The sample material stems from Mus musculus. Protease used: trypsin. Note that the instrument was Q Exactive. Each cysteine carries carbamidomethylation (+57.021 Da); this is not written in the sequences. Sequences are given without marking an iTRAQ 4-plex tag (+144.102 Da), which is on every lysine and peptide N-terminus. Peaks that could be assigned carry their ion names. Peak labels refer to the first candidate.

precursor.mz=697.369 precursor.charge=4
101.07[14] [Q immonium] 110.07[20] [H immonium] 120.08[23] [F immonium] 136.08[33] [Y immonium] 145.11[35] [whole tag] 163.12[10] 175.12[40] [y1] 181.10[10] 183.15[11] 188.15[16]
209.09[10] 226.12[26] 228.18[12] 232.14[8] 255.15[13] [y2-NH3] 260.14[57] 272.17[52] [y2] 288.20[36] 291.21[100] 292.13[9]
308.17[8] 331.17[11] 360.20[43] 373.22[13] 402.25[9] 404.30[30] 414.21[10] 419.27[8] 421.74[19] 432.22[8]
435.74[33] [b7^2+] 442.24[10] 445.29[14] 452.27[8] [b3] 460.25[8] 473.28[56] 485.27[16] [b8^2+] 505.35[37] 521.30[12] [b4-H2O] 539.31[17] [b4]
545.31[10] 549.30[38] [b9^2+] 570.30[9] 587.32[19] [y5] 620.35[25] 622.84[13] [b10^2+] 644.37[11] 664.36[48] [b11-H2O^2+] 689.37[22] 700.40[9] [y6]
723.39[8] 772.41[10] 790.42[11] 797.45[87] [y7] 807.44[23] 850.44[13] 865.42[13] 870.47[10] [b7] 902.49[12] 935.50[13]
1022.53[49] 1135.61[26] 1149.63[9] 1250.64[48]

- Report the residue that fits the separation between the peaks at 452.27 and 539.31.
  The step is 87.04; serine (S) has residue mass 87.03 and matches it.

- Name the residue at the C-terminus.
  Residue: arginine (R).

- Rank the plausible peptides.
  LGHSPPHVQFTYQQPQPLSVEPR
Match confidence: 0.99
Also possible: none found

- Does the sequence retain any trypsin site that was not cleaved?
  No, none.

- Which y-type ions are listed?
  y1, y2, y5, y6 and y7.